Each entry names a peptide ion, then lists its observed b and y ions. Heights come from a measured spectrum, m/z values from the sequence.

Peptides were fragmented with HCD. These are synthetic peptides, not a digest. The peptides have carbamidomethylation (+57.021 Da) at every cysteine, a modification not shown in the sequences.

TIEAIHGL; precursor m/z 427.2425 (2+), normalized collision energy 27
752.4301 6.0 = y_7
722.3832 6.0 = b_7
639.3461 100.0 = y_6
510.3035 18.0 = y_5
439.2664 10.0 = y_4
415.2187 1.0 = b_4
376.7187 4.0 = y_7++
361.6952 2.0 = b_7++
344.1816 2.0 = b_3
326.1823 68.0 = y_3
215.1390 31.0 = b_2
189.1234 2.0 = y_2
132.1019 5.0 = y_1

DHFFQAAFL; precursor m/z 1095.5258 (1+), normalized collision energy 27
980.4988 4.0 = y_8
964.4312 48.0 = b_8
817.3628 100.0 = b_7
746.3256 86.0 = b_6
696.3715 3.0 = y_6
675.2885 65.0 = b_5
549.3031 4.0 = y_5
547.2300 41.0 = b_4
421.2445 3.0 = y_4
400.1616 76.0 = b_3
253.0931 43.0 = b_2

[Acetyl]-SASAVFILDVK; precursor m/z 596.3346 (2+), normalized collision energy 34
991.5823 22.0 = y_9
904.5502 31.0 = y_8
833.5131 70.0 = y_7
734.4447 100.0 = y_6
587.3763 35.0 = y_5
474.2922 39.0 = y_4
458.2245 33.0 = b_5
361.2082 35.0 = y_3
359.1561 42.0 = b_4
288.1190 18.0 = b_3
246.1812 40.0 = y_2
201.0870 13.0 = b_2
147.1128 27.0 = y_1

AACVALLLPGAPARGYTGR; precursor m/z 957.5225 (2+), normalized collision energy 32
1512.8645 19.4 = y_15
1328.7433 13.9 = y_13
1215.6593 36.1 = y_12
1102.5752 100.0 = y_11
948.5010 41.7 = y_9
886.4854 16.7 = y_17++
806.4701 16.7 = y_16++
721.4174 19.4 = y_14++
699.3858 30.6 = b_7
608.3333 13.9 = y_12++
586.3018 69.4 = b_6
553.2729 22.2 = y_5
551.7913 52.8 = y_11++
473.2177 52.8 = b_5
402.1806 30.6 = b_4
303.1122 38.9 = b_3
175.1190 27.8 = y_1

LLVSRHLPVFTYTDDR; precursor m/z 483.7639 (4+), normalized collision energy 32
1015.6411 4.0 = b_9
917.4000 3.0 = y_7
819.5200 43.0 = b_7
770.3315 10.0 = y_6
706.4359 28.0 = b_6
669.2839 33.0 = y_5
632.3823 8.0 = b_11++
581.8584 24.0 = b_10++
569.3770 6.0 = b_5
508.3242 75.0 = b_9++
506.2205 100.0 = y_4
458.7900 41.0 = b_8++
410.2636 39.0 = b_7++
405.1729 50.0 = y_3
353.7216 11.0 = b_6++
335.1456 4.0 = y_5++
326.2438 1.0 = b_3
290.1459 88.0 = y_2
253.6139 8.0 = y_4++
227.1754 18.0 = b_2
175.1190 33.0 = y_1

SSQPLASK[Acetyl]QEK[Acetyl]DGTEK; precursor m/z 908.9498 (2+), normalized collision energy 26
1514.7697 25.0 = y_13
1417.7169 4.0 = y_12
1304.6328 21.0 = y_11
1233.5957 30.0 = y_10
1146.5637 7.0 = y_9
1098.5426 1.0 = b_10
976.4582 10.0 = y_8
969.5000 2.0 = b_9
848.3996 6.0 = y_7
841.4414 2.0 = b_8
821.9178 6.0 = y_14++
757.8885 100.0 = y_13++
719.3570 6.0 = y_6
671.3359 2.0 = b_7
652.8201 2.0 = y_11++
584.3038 7.0 = b_6
549.2515 7.0 = y_5
513.2667 6.0 = b_5
434.2245 6.0 = y_4
400.1827 4.0 = b_4
303.1299 4.0 = b_3
276.1554 2.0 = y_2
147.1128 2.0 = y_1